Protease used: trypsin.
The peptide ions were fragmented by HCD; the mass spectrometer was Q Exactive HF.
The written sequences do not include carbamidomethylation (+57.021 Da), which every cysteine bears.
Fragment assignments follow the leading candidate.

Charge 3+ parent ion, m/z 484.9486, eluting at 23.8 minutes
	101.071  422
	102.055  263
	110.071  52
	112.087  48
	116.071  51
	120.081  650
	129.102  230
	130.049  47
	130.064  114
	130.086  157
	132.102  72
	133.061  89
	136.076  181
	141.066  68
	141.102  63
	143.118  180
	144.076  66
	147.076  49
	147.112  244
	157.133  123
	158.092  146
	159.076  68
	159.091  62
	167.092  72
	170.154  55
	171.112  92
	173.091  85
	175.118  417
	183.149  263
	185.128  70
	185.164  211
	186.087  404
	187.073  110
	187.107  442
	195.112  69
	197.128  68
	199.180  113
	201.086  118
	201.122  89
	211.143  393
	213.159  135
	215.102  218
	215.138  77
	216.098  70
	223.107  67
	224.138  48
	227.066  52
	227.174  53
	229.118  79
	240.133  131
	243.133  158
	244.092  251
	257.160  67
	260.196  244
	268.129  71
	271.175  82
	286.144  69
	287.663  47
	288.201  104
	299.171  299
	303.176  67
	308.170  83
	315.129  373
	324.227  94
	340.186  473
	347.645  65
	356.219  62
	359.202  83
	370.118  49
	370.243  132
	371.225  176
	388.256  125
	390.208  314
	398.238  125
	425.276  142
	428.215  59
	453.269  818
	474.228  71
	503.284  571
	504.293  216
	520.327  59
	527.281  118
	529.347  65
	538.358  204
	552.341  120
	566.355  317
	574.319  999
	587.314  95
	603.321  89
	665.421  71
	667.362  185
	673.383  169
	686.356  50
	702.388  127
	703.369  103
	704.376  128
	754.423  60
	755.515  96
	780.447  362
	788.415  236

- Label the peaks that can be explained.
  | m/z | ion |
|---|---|
| 101.071 | immonium Q |
| 102.055 | immonium E |
| 129.102 | y1-H2O |
| 130.086 | y1-NH3 |
| 147.112 | y1 |
| 183.149 | a2 |
| 211.143 | b2 |
| 260.196 | y2 |
| 287.663 | y5 2+ |
| 315.129 | internal-ADQ |
| 324.227 | b3 |
| 340.186 | internal-PLE |
| 356.219 | internal-LEL |
| 370.243 | y3-H2O |
| 371.225 | y3-NH3 |
| 388.256 | y3 |
| 425.276 | a4 |
| 428.215 | internal-ADQL |
| 453.269 | b4 |
| 503.284 | y4 |
| 538.358 | a5 |
| 552.341 | internal-PLELV |
| 566.355 | b5 |
| 574.319 | y5 |
| 665.421 | b6 |
| 667.362 | internal-PLELVD |
| 673.383 | y6 |
| 780.447 | b7 |
| 788.415 | y7 |

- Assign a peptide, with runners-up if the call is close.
  IPLELVDVADQLK
How sure: 99%

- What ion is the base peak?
  The annotation at m/z 574.319 is y5, which stands for the last 5 residues (ADQLK), charge 1+.

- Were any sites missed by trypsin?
  There are none.

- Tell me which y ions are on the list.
  y1, y2, y3, y4, y5, y6 and y7.

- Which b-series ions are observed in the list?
  b2, b3, b4, b5, b6 and b7.